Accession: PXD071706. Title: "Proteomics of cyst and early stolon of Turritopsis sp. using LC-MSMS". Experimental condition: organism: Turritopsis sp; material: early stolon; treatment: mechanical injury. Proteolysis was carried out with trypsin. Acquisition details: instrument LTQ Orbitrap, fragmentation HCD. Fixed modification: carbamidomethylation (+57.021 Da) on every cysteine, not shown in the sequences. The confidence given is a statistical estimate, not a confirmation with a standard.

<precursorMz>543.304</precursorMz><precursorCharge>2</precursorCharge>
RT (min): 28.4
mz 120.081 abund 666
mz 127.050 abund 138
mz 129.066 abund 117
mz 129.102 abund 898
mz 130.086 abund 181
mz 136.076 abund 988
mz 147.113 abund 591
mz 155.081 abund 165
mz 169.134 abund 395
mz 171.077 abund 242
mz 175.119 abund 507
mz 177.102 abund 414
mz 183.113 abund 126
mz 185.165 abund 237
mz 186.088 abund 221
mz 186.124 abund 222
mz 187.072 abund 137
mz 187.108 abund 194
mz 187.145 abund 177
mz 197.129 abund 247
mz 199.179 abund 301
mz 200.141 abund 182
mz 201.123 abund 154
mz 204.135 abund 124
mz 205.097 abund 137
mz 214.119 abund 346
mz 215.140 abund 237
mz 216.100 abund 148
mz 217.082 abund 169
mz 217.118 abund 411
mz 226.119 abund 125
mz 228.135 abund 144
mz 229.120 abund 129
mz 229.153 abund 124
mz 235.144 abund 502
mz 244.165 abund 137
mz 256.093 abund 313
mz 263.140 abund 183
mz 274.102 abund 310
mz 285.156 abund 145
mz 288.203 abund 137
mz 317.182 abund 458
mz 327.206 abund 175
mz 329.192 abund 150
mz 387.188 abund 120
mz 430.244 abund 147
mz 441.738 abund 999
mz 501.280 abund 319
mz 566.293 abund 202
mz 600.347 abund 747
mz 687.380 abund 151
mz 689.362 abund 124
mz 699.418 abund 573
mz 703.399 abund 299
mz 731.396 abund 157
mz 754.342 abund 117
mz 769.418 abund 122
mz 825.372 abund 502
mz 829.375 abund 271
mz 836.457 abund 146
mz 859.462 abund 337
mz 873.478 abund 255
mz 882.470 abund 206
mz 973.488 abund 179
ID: GSEIVVATPGR (98%)
Modified residues: none | Molecular formula: C46H80N14O16 | Calculated mass: 1084.5877 Da | Order taken from the database: G1-E3, P9-G10
Interpreted peaks: 127.05 -> b(2)-H2O, 175.12 -> y(1), 256.09 -> b(3)-H2O, 274.10 -> b(3), 329.19 -> y(3), 387.19 -> b(4), 430.24 -> y(4), 501.28 -> y(5), 600.35 -> y(6), 699.42 -> y(7), 836.46 -> b(9)-H2O